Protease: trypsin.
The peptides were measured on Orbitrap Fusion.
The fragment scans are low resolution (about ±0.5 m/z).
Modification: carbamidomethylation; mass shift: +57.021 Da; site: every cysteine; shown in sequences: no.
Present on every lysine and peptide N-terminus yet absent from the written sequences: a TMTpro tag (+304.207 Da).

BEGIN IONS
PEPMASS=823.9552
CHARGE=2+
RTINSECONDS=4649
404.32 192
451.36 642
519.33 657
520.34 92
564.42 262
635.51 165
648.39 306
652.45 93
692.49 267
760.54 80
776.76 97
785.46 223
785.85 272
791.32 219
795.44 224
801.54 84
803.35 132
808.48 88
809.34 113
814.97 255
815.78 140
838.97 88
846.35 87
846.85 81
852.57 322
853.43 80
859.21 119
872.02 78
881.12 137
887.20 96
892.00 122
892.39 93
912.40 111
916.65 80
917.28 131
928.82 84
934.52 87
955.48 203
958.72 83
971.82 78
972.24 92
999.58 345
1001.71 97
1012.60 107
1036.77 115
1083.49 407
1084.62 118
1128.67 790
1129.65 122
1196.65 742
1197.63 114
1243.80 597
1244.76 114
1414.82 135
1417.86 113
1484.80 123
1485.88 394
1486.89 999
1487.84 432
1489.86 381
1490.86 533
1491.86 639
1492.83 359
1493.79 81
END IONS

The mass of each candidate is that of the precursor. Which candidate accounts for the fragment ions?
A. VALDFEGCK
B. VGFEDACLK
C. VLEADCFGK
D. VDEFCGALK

D, i.e. VDEFCGALK. b and y ions with a match: 5 for A, 9 for B, 6 for C and 16 for D.

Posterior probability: 99%
Peak labels: 404.32 b1 | 451.36 y1 | 519.33 b2 | 520.34 b2 M+1 | 564.42 y2 | 635.51 y3 | 648.39 b3 | 692.49 y4 | 795.44 b4 | 814.97 parent-H2O 2+ | 852.57 y5 | 853.43 y5 M+1 | 955.48 b5 | 999.58 y6 | 1012.60 b6 | 1083.49 b7 | 1084.62 b7 M+1 | 1128.67 y7 | 1129.65 y7 M+1 | 1196.65 b8 | 1197.63 b8 M+1 | 1243.80 y8 | 1244.76 y8 M+1